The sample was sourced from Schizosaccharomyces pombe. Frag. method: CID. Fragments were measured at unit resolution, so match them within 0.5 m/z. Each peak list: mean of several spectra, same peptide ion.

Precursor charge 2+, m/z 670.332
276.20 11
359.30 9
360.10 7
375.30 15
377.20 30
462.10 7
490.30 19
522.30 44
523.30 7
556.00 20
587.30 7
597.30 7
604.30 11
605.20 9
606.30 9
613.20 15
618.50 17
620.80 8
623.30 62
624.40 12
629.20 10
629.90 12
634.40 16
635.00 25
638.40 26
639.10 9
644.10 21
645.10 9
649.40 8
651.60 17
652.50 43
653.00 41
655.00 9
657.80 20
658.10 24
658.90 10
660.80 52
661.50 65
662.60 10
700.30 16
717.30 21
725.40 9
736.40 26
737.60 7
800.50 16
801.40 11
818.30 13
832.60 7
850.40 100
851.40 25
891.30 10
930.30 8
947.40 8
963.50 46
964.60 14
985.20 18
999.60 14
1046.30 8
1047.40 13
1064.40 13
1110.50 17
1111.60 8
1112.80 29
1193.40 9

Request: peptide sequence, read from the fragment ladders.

The precursor ion (m/z 670.332, charge 2+) has a neutral mass of 1338.649 Da.

Here is the y series, read from the C-terminus and starting from water plus a proton (19.018):
y2 276.20: +257.18 = maybe A + W, or E + K/Q, or R + T; order not shown
y3 375.30: +99.10 = V
y4 522.30: +147.00 = F
y5 623.30: +101.00 = T
y6 736.40: +113.10 = L/I
y7 850.40: +114.00 = N
y8 963.50: +113.10 = L/I
y9 1110.50: +147.00 = tentatively F, or M(+15.99)
Subtract the last y ion from the whole peptide (MH+): 229.16 = maybe D + N, or K/Q + T; order not shown

Starting from a proton (1.007), the b series reads from the N-terminus:
b? 377.20: +376.19 = a gap, left open
b? 490.30: +113.10 = L/I
b? 604.30: +114.00 = N
b? 717.30: +113.00 = L/I
b? 818.30: +101.00 = T
b? 1064.40: +246.10 = maybe D + M, or F + V, or M(+15.99) + V; order not shown
b? 1193.40: +129.00 = E
MH+ less water exceeds the last b ion by 128.25, corresponding to K/Q

The steps fix <gap 229.16><gap 147.00>LNLTFVE(K/Q), where a mass stands for residues that they leave open. Each L may be isoleucine.

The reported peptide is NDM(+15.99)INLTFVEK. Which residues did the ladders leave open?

229.16: ND, 229.070 by calculation
147.00: M(+15.99), 147.035 by calculation
Total: 1338.649 Da calculated, 1338.649 Da from the precursor.

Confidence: near certain
Ion assignments: y2 = 276.20, y3 = 375.30, b3 = 377.20, a4 = 462.10, b4 = 490.30, y4 = 522.30, y4 isotope = 523.30, y9^2+ = 556.00, b5-NH3 = 587.30, b5 = 604.30, y5-NH3 = 606.30, y5 = 623.30, y5 isotope = 624.40, p-H2O^2+ = 661.50, b6-NH3 = 700.30, b6 = 717.30, y6 = 736.40, y6 isotope = 737.60, b7 = 818.30, y7 = 850.40, y7 isotope = 851.40, b8-H2O = 947.40, y8 = 963.50, y8 isotope = 964.60, b9-NH3 = 1047.40, b9 = 1064.40, y9 = 1110.50, y9 isotope = 1111.60, b10 = 1193.40